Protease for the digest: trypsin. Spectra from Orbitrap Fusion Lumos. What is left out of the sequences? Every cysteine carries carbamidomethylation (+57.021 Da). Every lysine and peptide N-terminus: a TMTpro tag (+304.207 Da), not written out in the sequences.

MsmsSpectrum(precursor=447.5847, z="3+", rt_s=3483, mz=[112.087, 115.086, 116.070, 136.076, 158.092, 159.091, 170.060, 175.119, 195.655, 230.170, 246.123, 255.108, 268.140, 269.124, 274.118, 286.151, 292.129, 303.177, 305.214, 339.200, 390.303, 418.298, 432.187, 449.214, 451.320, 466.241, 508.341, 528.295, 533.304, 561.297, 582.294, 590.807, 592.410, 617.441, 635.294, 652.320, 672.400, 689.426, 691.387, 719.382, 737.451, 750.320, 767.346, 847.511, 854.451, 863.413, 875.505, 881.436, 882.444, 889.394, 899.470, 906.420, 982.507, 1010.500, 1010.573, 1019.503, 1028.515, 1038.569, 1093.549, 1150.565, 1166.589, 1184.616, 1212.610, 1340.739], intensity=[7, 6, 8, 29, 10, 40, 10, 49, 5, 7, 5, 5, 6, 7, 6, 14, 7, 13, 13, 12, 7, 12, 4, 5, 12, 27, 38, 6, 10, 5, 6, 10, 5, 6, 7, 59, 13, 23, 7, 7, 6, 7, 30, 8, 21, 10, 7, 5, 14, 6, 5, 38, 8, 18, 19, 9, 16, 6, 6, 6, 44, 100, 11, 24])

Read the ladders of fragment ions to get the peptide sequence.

With m/z 447.5847 and charge 3+, the precursor has a neutral mass of 1339.732 Da.

y ions read from the C-terminal end; the starting point is water plus a proton (19.018):
y1 175.119: +156.101 = R
y2 303.177: +128.058 = Q
y3 466.241: +163.064 = Y
y4 652.320: +186.079 = W
y5 767.346: +115.026 = D
Interval from the last y ion to the full peptide (MH+): 573.39 = perhaps L/I + R, after taking off the terminal +304.21 (order unknown)

b series, reading in from the N-terminus, initial value a proton (1.007):
b1 418.298: +417.291 = L/I with the terminal +304.21
b3 689.426: +271.128 = perhaps D + R (order unknown)
b4 875.505: +186.079 = W
b5 1038.569: +163.064 = Y
Mass difference, last b ion to MH+ minus H2O: 284.16 = perhaps Q + R (order unknown)

The complement of y 767.346 lies 156.10 from b 418.298: R

IRDWYQR matches; calculated mass 1339.732 Da. Caveat: nothing in these steps tells L from I.

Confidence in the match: 0.99
Peak annotations:
- 112.087: immonium R-NH3
- 136.076: immonium Y
- 158.092: y1-NH3
- 159.091: immonium W
- 175.119: y1
- 286.151: y2-NH3
- 292.129: internal YQ
- 303.177: y2
- 305.214: tag ion
- 390.303: a1
- 418.298: b1
- 449.214: y3-NH3
- 466.241: y3
- 635.294: y4-NH3
- 652.320: y4
- 672.400: b3-NH3
- 689.426: b3
- 750.320: y5-NH3
- 767.346: y5
- 847.511: a4
- 875.505: b4
- 906.420: y6-NH3
- 1010.573: a5
- 1038.569: b5
- 1340.739: p